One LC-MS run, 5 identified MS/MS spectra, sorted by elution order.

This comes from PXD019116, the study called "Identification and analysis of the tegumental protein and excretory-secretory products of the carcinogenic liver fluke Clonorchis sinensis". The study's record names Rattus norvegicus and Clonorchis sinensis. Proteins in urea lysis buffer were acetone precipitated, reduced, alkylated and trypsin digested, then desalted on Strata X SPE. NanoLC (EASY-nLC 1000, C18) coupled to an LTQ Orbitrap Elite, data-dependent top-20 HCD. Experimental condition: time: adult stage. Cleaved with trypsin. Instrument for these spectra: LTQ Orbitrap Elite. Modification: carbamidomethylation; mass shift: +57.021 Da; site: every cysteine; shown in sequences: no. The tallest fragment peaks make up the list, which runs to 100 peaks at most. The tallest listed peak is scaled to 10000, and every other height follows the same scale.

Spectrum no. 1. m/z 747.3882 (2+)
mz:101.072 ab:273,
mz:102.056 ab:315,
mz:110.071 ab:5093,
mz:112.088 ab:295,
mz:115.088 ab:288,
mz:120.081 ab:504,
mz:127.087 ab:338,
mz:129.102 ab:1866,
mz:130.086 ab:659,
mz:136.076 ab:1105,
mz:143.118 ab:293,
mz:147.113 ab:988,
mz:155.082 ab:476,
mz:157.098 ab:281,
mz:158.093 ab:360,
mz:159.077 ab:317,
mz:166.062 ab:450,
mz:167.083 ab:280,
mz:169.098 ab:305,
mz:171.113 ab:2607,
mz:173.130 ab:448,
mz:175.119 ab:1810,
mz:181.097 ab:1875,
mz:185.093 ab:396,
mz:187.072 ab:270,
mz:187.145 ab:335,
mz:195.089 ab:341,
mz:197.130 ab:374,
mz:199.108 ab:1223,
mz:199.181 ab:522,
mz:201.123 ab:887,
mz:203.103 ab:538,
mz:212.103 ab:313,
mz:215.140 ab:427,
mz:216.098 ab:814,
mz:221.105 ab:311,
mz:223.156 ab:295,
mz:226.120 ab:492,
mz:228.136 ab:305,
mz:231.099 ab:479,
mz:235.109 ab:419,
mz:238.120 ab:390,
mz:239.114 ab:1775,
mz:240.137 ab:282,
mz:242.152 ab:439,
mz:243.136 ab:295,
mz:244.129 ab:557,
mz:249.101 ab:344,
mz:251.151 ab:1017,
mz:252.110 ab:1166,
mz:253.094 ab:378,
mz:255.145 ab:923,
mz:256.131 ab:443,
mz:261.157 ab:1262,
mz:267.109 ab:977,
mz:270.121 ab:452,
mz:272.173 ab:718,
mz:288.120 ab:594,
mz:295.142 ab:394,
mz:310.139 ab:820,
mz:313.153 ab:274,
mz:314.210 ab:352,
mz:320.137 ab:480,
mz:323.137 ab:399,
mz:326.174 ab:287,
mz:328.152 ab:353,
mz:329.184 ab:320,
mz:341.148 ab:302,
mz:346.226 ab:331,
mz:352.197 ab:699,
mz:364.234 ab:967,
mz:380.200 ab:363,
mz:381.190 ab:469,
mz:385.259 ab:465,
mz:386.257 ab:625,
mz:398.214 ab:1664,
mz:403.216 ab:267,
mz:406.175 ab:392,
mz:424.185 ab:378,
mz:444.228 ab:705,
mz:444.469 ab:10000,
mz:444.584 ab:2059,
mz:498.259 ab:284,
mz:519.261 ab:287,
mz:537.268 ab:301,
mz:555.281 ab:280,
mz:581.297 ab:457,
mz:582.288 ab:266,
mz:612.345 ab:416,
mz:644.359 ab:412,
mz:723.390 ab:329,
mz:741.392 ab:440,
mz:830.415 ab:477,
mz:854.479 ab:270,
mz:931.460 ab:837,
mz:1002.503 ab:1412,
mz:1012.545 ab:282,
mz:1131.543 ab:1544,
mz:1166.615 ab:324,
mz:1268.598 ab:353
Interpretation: PTEGPGTIETIHNK (prob. 99%)
Matched intensity: 34% | Cleavage: one end was not made by the enzyme
Peaks accounted for:
147.113 → y1
261.157 → y2
398.214 → y3
612.345 → y5
741.392 → y6
854.479 → y7
1012.545 → y9
1166.615 → y11
199.108 → b2
328.152 → b3
129.102 → y1-H2O
130.086 → y1-NH3
244.129 → y2-NH3
381.190 → y3-NH3
723.390 → y6-H2O
498.259 → y9-NH3++
181.097 → b2-H2O
310.139 → b3-H2O
171.113 → a2
212.103 → internal GPG
238.120 → internal PGT-H2O
256.131 → internal PGT
288.120 → internal TEG
313.153 → internal GPGT
341.148 → internal EGPG
352.197 → internal TIH
102.056 → immonium E
110.071 → immonium H

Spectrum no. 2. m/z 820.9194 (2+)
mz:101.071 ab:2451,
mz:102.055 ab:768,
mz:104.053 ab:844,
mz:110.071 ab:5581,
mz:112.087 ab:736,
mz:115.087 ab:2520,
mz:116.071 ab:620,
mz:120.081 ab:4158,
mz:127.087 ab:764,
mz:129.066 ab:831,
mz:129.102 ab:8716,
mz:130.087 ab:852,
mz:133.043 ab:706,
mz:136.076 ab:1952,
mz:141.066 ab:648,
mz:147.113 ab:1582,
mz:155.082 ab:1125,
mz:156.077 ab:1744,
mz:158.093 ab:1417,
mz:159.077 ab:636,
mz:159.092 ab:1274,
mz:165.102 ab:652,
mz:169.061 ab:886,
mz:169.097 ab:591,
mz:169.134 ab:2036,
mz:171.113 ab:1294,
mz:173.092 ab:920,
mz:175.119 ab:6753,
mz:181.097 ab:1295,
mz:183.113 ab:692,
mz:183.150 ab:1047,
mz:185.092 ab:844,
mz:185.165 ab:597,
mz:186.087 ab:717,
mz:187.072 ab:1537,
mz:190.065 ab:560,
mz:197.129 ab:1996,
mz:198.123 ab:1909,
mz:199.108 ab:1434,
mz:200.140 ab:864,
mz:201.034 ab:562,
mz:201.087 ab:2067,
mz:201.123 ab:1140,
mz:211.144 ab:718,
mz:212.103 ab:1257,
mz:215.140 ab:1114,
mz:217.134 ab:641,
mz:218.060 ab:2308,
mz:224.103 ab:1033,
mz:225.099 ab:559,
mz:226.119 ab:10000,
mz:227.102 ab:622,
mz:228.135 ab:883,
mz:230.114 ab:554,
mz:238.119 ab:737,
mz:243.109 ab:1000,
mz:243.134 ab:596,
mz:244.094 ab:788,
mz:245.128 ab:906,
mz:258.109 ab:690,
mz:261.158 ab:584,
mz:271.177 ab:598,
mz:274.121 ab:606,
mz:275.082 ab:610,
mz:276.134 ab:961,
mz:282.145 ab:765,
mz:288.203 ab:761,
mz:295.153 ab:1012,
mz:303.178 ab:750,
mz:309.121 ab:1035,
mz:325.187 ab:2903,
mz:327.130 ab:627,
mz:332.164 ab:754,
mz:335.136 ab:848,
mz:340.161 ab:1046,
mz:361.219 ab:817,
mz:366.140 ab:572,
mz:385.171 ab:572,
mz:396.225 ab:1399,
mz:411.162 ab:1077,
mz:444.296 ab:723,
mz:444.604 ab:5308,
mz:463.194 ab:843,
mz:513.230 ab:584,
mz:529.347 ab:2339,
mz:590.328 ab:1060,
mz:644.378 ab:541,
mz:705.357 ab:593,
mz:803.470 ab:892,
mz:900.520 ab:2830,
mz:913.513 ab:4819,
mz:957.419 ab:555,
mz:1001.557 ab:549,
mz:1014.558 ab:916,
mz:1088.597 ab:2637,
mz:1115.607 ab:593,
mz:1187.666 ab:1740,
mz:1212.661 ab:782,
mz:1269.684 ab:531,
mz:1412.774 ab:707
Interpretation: EGANGPTTPTADQILR (prob. 99%)
Matched intensity: 21% | Cleavage: one end was not made by the enzyme
Peaks accounted for:
175.119 → y1
288.203 → y2
529.347 → y4
644.378 → y5
913.513 → y8
1014.558 → y9
1115.607 → y10
1212.661 → y11
1269.684 → y12
187.072 → b2
258.109 → b3
158.093 → y1-NH3
271.177 → y2-NH3
169.061 → b2-H2O
411.162 → b5-H2O
102.055 → a1
159.077 → a2
230.114 → a3
101.071 → immonium Q
112.087 → immonium R-NH3

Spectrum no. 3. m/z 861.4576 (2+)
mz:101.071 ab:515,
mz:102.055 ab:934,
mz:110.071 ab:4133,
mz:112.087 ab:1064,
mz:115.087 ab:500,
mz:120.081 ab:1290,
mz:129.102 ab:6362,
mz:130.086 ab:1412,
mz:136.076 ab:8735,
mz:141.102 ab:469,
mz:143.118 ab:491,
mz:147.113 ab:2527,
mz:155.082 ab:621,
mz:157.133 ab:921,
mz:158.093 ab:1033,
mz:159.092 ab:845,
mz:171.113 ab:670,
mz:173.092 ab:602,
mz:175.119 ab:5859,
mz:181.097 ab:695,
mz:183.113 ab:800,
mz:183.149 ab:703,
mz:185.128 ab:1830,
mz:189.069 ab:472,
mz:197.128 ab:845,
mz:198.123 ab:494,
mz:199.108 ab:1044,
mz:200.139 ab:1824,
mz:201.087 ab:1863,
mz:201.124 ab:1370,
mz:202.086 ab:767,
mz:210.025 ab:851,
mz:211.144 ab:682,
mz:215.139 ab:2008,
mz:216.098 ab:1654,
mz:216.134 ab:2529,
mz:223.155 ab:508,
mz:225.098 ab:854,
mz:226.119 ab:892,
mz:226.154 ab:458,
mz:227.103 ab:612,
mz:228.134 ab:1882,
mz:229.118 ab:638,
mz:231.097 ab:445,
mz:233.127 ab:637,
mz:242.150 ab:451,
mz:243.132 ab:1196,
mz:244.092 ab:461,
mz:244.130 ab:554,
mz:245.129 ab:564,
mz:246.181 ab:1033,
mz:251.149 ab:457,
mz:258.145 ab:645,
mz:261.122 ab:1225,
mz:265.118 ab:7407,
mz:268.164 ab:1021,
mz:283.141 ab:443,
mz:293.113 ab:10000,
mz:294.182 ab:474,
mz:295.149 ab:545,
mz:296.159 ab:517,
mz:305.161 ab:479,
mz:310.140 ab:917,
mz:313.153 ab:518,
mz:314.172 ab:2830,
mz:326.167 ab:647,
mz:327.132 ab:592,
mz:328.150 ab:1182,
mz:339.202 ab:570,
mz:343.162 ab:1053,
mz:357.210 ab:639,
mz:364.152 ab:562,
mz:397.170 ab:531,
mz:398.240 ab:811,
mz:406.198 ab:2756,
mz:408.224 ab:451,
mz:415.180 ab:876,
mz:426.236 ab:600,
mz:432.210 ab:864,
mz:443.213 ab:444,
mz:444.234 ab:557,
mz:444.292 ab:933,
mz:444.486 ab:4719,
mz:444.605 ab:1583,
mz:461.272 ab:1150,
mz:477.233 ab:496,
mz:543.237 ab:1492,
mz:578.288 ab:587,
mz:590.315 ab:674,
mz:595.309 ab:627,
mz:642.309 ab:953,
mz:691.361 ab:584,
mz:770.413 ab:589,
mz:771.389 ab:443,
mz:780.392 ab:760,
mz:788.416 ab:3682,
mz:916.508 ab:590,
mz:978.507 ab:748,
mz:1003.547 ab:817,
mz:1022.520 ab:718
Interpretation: YELAEISKPTESQVK (prob. 99%)
Matched intensity: 45% | Cleavage: one end was not made by the enzyme
Peaks accounted for:
147.113 → y1
246.181 → y2
461.272 → y4
590.315 → y5
691.361 → y6
788.416 → y7
916.508 → y8
1003.547 → y9
293.113 → b2
406.198 → b3
477.233 → b4
129.102 → y1-H2O
130.086 → y1-NH3
357.210 → y3-NH3
771.389 → y7-NH3
265.118 → a2
296.159 → internal ELA-H2O
310.140 → internal PTE-H2O
314.172 → internal ELA
328.150 → internal PTE
415.180 → internal PTES
443.213 → internal ELAE
543.237 → internal PTESQ
642.309 → internal PTESQV
101.071 → immonium Q
102.055 → immonium E
136.076 → immonium Y

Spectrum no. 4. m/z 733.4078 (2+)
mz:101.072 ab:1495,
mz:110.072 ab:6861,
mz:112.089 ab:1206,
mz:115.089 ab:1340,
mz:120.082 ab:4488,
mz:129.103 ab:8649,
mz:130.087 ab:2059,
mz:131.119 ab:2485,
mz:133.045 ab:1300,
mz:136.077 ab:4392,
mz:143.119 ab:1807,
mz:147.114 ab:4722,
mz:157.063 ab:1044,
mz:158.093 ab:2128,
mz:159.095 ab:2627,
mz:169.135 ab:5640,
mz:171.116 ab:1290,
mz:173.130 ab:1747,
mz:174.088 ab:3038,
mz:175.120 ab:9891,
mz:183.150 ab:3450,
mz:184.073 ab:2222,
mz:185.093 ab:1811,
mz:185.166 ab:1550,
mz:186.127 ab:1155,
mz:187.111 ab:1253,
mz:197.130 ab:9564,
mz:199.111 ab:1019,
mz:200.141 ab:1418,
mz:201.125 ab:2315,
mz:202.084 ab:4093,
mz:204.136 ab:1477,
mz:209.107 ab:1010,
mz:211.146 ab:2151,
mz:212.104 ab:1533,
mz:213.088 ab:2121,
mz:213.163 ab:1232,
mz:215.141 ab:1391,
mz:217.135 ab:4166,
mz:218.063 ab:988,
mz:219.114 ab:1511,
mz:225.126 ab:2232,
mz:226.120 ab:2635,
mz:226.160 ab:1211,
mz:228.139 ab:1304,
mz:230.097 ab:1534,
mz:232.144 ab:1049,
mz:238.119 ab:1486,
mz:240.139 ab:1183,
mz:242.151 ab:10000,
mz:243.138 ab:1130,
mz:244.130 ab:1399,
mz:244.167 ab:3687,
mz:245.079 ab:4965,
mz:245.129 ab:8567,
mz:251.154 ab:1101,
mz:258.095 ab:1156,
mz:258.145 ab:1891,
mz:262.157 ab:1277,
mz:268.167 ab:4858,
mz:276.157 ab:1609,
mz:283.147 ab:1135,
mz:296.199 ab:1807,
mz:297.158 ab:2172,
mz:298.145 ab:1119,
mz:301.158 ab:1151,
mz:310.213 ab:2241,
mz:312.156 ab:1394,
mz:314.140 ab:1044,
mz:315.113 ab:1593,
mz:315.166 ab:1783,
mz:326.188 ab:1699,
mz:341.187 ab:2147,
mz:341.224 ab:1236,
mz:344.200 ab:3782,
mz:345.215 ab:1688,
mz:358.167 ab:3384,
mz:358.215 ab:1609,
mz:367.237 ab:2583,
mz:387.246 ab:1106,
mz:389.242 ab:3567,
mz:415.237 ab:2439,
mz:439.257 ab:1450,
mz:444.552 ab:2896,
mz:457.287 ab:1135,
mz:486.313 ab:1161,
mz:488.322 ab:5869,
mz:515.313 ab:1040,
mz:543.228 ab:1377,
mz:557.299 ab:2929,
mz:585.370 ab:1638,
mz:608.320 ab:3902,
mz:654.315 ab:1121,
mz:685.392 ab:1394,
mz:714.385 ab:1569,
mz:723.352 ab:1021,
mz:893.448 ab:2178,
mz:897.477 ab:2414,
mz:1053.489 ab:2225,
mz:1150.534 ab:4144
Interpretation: LQVIDPDKPDTPK (prob. 90%)
Matched intensity: 17% | Cleavage: one end was not made by the enzyme
Peaks accounted for:
147.114 → y1
244.167 → y2
345.215 → y3
557.299 → y5
685.392 → y6
897.477 → y8
242.151 → b2
341.224 → b3
129.103 → y1-H2O
130.087 → y1-NH3
225.126 → b2-NH3
101.072 → immonium Q

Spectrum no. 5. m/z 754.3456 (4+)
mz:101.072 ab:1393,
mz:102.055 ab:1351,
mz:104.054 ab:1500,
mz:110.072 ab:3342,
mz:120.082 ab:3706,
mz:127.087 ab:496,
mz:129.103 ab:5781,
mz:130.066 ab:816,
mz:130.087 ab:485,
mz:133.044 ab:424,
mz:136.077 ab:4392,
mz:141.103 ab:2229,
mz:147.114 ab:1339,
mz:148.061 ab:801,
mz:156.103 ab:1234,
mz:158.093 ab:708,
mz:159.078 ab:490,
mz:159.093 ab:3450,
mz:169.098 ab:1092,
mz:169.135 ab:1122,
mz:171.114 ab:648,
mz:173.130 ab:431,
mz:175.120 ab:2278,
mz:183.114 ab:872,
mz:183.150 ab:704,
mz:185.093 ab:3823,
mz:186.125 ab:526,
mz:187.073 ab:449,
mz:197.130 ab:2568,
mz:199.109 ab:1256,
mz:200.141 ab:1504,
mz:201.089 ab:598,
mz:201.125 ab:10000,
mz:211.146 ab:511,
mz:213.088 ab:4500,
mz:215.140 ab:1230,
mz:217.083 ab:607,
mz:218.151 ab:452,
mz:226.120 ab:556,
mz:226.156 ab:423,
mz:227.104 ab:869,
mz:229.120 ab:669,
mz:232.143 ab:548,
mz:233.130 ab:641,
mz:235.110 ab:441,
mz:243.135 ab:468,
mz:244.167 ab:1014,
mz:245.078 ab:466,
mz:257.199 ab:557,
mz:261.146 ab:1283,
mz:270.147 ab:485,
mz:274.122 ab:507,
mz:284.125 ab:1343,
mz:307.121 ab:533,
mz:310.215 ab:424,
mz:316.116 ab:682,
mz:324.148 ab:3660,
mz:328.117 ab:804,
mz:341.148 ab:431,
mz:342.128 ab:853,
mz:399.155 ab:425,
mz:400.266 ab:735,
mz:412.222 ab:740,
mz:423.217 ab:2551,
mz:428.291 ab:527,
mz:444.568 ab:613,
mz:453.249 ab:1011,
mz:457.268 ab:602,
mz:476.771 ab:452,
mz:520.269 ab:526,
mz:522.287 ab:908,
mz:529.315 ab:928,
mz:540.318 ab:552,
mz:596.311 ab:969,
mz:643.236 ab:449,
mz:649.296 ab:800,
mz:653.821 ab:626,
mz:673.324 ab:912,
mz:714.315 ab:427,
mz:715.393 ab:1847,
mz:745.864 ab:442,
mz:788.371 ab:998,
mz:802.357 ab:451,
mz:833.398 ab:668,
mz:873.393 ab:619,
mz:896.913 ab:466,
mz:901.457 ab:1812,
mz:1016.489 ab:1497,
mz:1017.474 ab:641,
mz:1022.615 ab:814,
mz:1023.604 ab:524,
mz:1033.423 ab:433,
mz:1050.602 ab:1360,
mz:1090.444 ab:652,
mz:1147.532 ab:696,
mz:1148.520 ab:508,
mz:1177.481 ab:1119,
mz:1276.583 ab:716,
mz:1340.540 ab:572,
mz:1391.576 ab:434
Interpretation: DIPDPDAKKPEDWDDEMDGEWERPK at M+1 (prob. 90%)
Matched intensity: 33%
Peaks accounted for:
147.114 → y1
244.167 → y2
400.266 → y3
529.315 → y4
715.393 → y5
901.457 → y7
1016.489 → y8
1147.532 → y9
1276.583 → y10
1391.576 → y11
229.120 → b2
129.103 → y1-H2O
130.087 → y1-NH3
226.156 → y2-H2O
201.125 → a2
284.125 → internal PDA
328.117 → internal DPD
399.155 → internal DPDA
412.222 → internal PDAK
540.318 → internal PDAKK
643.236 → internal PEDWD
102.055 → immonium E
104.054 → immonium M
159.093 → immonium W